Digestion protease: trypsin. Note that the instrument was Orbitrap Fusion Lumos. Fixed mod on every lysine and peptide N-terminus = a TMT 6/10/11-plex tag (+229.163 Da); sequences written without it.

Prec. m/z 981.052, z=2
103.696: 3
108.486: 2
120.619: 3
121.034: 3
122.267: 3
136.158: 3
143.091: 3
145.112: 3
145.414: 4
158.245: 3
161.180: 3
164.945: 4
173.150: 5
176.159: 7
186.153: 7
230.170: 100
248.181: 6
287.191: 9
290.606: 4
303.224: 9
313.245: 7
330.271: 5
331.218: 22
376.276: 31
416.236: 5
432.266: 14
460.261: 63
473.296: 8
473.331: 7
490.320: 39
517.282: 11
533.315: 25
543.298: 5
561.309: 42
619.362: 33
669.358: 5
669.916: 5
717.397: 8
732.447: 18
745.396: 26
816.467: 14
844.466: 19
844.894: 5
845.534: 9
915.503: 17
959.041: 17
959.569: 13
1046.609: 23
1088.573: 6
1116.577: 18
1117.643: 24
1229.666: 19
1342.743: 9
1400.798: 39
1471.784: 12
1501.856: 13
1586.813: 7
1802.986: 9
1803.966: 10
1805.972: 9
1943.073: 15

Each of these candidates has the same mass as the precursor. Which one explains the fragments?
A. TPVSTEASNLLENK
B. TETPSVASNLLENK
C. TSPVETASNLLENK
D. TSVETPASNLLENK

B - TETPSVASNLLENK. A count of matched b and y ions gives 15 for A, 20 for B, 15 for C and 15 for D.

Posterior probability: 99%
Explained peaks: 376.28 = y1, 490.32 = y2, 619.36 = y3, 732.45 = y4, 845.53 = y5, 959.57 = y6, 1046.61 = y7, 1117.64 = y8, 1400.80 = y11, 1501.86 = y12, 331.22 = b1, 460.26 = b2, 561.31 = b3, 745.40 = b5, 844.47 = b6, 915.50 = b7, 1116.58 = b9, 1229.67 = b10, 1342.74 = b11, 1471.78 = b12, 473.30 = y2-NH3, 543.30 = b3-H2O, 303.22 = a1, 432.27 = a2, 533.32 = a3, 717.40 = a5, 816.47 = a6, 230.17 = cleaved tag